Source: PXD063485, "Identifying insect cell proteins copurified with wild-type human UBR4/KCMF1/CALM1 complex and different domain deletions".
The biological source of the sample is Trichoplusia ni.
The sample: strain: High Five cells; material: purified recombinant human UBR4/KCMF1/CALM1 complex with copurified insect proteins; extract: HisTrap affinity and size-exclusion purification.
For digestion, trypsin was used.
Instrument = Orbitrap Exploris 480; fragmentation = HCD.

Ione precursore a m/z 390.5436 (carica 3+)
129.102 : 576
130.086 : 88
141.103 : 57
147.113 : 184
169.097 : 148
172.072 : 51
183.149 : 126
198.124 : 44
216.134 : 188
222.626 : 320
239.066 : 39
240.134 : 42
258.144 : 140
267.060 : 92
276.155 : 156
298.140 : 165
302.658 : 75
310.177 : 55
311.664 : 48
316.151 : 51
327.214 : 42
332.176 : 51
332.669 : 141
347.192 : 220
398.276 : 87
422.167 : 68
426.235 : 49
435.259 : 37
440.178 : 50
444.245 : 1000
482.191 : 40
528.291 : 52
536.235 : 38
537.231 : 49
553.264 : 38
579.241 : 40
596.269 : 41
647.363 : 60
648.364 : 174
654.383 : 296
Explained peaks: 129.10 y1-H2O+, 130.09 y1-NH3+, 141.10 PA-CO internal, 147.11 y1+, 169.10 PA internal, 172.07 b2+, 198.12 SK-H2O internal, 216.13 SK internal, 222.63 y4++, 258.14 y2-H2O+, 276.16 y2+, 298.14 PAE internal, 347.19 y3+, 426.24 y4-H2O+, 435.26 y8++, 444.25 y4+, 528.29 y10++, 596.27 b6-NH3+, 654.38 y6+
Putative IDs:
1) NGESKPIPAEK	99%
Modifications: none | Elemental formula: C50H84N14O18 | Precursor error: +0.1 ppm | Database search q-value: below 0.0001 | Source protein: Pre-mRNA-processing factor 39 isoform X1 (LOC113504863, A0A7E5WSK8) | Organism: Trichoplusia ni | Precursor neutral mass: 1168.609 Da